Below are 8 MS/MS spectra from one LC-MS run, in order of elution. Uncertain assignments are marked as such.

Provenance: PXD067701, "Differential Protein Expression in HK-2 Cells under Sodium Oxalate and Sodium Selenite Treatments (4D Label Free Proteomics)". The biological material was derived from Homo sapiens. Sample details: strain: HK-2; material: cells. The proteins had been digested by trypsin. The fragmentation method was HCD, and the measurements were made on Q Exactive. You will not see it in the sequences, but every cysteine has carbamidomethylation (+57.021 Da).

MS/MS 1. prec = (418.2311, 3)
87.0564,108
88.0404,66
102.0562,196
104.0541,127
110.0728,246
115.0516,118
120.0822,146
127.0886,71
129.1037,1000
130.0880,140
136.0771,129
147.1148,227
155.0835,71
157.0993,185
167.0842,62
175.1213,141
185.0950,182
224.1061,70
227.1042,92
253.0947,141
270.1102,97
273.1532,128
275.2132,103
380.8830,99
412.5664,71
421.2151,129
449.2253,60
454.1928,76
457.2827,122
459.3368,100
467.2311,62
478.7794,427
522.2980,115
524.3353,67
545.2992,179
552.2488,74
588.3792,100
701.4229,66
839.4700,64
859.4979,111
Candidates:
1. PPPEMPESLKK (0.75)
Neutral mass: 1251.671 Da
Assigned peaks:
102.0562 imm E
104.0541 imm M
129.1037 y1-H2O
130.0880 y1-NH3
147.1148 y1
275.2132 y2
421.2151 b4
552.2488 b5
701.4229 y6

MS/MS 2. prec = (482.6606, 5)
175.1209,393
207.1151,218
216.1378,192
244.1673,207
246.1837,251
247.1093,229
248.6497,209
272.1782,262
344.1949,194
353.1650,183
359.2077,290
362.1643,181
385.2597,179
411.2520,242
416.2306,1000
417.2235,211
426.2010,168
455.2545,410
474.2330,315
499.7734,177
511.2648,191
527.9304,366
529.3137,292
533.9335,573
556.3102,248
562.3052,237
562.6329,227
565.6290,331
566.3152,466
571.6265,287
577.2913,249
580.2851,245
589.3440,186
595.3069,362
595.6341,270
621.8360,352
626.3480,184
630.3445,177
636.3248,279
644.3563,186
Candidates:
1. GVHTGSSRPPAPSSHGSLAPLGPSR (0.50)
Neutral mass: 2408.267 Da
Assigned peaks:
175.1209 y1
359.2077 y3
416.2306 y4
529.3137 y5
533.9335 b17+++
571.6265 b18+++
595.3069 b19+++

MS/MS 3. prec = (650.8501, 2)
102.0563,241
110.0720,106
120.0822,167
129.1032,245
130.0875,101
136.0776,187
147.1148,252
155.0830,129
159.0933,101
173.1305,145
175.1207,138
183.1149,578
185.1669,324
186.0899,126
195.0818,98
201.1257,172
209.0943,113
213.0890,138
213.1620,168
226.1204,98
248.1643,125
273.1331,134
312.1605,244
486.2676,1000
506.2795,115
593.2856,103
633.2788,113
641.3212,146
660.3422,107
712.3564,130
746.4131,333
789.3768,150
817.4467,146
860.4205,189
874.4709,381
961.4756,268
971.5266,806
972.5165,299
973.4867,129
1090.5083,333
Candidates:
1. VTEPGAGSDVAGIK (0.90)
Mass error: +14.3 ppm; Neutral mass: 1299.686 Da; Cleavage: one end was not made by the enzyme; Residues whose order the peaks leave open: V1-T2, G7-I13
Assigned peaks:
102.0563 imm E
129.1032 y1-H2O
130.0875 y1-NH3
147.1148 y1
155.0830 int(PG)
173.1305 a2
183.1149 b2-H2O
186.0899 int(GAG)
201.1257 b2
226.1204 int(PGA)
312.1605 b3-H2O
486.2676 y11++
746.4131 y8
817.4467 y9
874.4709 y10
971.5266 y11

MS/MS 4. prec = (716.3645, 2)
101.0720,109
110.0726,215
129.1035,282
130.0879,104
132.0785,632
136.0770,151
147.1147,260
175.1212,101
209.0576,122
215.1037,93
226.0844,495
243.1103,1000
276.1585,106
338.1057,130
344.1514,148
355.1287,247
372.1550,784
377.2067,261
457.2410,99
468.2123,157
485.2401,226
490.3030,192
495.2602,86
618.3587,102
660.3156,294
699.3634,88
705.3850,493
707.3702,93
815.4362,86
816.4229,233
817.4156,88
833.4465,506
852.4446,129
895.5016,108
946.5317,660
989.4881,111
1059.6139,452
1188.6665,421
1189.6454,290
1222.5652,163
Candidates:
1. DVEVHGPDWHLK (0.75)
Neutral mass: 1430.714 Da
Assigned peaks:
110.0726 imm H
129.1035 y1-H2O
130.0879 y1-NH3
147.1147 y1
215.1037 b2
344.1514 b3
495.2602 y8++
707.3702 prec-H2O++
852.4446 y7
989.4881 y8

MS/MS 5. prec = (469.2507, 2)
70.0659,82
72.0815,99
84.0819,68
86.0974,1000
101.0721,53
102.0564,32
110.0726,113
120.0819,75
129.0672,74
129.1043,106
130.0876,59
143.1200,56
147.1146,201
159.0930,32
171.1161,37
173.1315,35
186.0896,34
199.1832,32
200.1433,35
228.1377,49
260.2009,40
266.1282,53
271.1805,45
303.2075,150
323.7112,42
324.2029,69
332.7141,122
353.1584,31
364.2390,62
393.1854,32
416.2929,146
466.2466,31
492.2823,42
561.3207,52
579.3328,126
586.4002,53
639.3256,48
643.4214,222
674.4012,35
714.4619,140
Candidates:
1. AGGLFVMDK (0.65)
Neutral mass: 936.487 Da
Assigned peaks:
72.0815 imm V
84.0819 imm K-NH3
86.0974 imm L/I
101.0721 a2
120.0819 imm F
129.0672 b2
129.1043 y1-H2O
130.0876 y1-NH3
143.1200 int(GL-CO)
147.1146 y1
171.1161 int(GL)
186.0896 b3
228.1377 int(GGL)
393.1854 y3
639.3256 y5

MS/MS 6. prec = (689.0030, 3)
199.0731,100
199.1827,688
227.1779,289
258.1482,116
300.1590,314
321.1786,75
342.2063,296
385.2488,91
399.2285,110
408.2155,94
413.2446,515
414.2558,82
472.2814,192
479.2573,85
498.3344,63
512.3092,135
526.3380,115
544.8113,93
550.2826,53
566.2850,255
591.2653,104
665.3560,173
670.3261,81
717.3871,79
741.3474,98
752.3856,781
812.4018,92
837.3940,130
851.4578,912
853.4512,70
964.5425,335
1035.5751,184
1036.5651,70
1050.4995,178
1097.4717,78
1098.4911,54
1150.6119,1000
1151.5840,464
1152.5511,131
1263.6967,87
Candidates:
1. TPSGQAGAAASESLFVSNHAY (0.60)
Neutral mass: 2063.987 Da
Assigned peaks:
258.1482 a3
670.3261 b8
741.3474 b9
812.4018 b10
837.3940 y7
1097.4717 b13-H2O
1098.4911 b13-NH3

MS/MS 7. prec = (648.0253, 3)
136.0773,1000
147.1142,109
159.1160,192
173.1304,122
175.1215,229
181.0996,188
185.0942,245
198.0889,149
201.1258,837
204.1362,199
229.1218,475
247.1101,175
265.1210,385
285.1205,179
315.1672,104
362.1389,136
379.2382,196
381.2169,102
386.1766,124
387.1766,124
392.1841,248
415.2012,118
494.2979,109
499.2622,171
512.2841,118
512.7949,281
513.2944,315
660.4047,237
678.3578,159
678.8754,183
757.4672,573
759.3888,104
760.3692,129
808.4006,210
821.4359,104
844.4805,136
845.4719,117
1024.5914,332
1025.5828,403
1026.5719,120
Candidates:
1. SPLTILQDDNSPGTLTLR with an M+1 precursor (0.90)
Neutral mass: 1941.054 Da (M+1 peak); Residues whose order the peaks leave open: S1-P2, L3-S11, G13-L17
Assigned peaks:
175.1215 y1
185.0942 b2
379.2382 y7++
381.2169 b4-H2O
494.2979 b5-H2O
660.4047 y6
757.4672 y7

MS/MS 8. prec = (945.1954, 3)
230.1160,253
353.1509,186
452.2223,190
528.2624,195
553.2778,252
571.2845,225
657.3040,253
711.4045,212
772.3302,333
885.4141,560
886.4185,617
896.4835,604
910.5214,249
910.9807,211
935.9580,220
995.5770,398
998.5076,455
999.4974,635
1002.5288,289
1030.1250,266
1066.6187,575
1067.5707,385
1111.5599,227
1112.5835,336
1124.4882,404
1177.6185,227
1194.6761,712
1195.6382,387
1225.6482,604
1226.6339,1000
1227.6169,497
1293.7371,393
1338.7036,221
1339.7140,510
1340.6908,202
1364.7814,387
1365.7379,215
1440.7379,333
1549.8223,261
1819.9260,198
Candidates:
1. QTASVTLQAIAAQNAAVQAVNAHSNILK with an M+1 precursor (0.75)
2. QTASVTLQAIAAQN[Deamidated]AAVQAVNAHSNILK (0.10)
Neutral mass: 2832.564 Da (M+1 peak)
Assigned peaks for the leading candidate:
230.1160 b2
571.2845 b6-NH3
995.5770 y9
1066.6187 y10
1067.5707 b11-NH3
1194.6761 y11
1293.7371 y12
1364.7814 y13